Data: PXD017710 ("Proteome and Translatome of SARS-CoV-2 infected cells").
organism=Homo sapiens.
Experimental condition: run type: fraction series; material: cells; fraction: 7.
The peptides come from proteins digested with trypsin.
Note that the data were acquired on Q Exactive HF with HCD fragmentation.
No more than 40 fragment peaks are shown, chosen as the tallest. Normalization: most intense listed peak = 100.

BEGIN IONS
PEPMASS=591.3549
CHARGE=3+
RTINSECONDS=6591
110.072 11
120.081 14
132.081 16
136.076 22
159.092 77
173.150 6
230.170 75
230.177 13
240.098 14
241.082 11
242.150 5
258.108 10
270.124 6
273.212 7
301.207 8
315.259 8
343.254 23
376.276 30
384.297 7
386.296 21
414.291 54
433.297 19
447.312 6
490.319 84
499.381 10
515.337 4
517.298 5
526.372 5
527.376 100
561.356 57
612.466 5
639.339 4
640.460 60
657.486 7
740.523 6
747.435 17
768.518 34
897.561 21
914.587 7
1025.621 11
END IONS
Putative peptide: (+229.16)-LALLQEQWAGGK(+229.16)
Confidence: confident, 99%
Other contenders: none found
Chemical formula: C76[13C]8H136N18[15N]2O21
Theoretical neutral mass: 1771.0398 Da
Precursor mass error: +1.7 ppm
Intensity explained: 82%
Backbone bonds with an ion: 11 of 11
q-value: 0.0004
Source protein: Steroid receptor RNA activator 1 (SRA1, Q9HD15)
Residues whose order the peaks leave open: none
Marked peaks:
159.092  immonium W
230.170  cleaved tag
240.098  internal QE-H2O
242.150  internal LQ
258.108  internal QE
315.259  a1
343.254  b1
376.276  y1
386.296  a2
414.291  b2
433.297  y2
490.319  y3
499.381  a3
527.376  b3
561.356  y4
612.466  a4
640.460  b4
740.523  a5
747.435  y5
768.518  b5
897.561  b6
1025.621  b7